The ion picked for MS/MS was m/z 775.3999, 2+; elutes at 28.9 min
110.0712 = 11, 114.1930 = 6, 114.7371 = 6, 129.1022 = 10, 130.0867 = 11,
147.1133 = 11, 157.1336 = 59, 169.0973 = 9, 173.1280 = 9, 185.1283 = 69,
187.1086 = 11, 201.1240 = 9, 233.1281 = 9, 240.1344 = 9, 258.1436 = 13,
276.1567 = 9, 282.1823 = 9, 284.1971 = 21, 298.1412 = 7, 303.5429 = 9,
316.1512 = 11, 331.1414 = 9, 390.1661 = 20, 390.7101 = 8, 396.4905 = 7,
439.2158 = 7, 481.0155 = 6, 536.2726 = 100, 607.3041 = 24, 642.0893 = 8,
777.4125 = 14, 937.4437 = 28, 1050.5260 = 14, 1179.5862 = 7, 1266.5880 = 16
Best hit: AIVSEIC(+57.02)GLAPYEK (confident, 99%)
Modified residues: carbamidomethylation on C7
Formula: C69H112N16O22S
Share of listed intensity explained: 83%
Bond coverage: 11 of 13
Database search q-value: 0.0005
Protein: 60S ribosomal protein L36 (H312_00297, A0A059F5K2)
Position in protein: 43-56
Residues the ladder does not order: A1-I2, G8-L9
Peaks accounted for:
110.0712 = 11 (unknown), 114.1930 = 6 (unknown), 114.7371 = 6 (unknown), 129.1022 = 10 (y1-H2O), 130.0867 = 11 (y1-NH3),
147.1133 = 11 (y1), 157.1336 = 59 (a2), 169.0973 = 9 (internal AP), 173.1280 = 9 (unknown), 185.1283 = 69 (b2),
187.1086 = 11 (internal VS), 201.1240 = 9 (unknown), 233.1281 = 9 (unknown), 240.1344 = 9 (unknown), 258.1436 = 13 (y2-H2O),
276.1567 = 9 (y2), 282.1823 = 9 (internal LAP), 284.1971 = 21 (b3), 298.1412 = 7 (internal VSE-H2O), 303.5429 = 9 (unknown),
316.1512 = 11 (internal VSE), 331.1414 = 9 (internal IC(+57.02)G), 390.1661 = 20 (internal PYE), 390.7101 = 8 (unknown), 396.4905 = 7 (unknown),
439.2158 = 7 (y3), 481.0155 = 6 (unknown), 536.2726 = 100 (y4), 607.3041 = 24 (y5), 642.0893 = 8 (unknown),
777.4125 = 14 (y7), 937.4437 = 28 (y8), 1050.5260 = 14 (y9), 1179.5862 = 7 (y10), 1266.5880 = 16 (y11)

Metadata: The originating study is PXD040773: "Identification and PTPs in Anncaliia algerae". The biological source of the sample is Anncaliia algerae. The study sought new polar tube proteins of the microsporidian Anncaliia algerae. Polar tubes were purified from germinated spores, and their proteins were extracted in three ways (total extract, SDS extract, and sequential SDS then DTT extract) and identified by LC-MS/MS. Sample conditions: material: purified polar tubes from germinated spores; extract: sequential extract: 2.5% SDS, then 2.5% SDS with 100 mM DTT. Enzymatic digestion was performed using trypsin. Spectra were acquired by HCD fragmentation; the instrument was Q Exactive HF.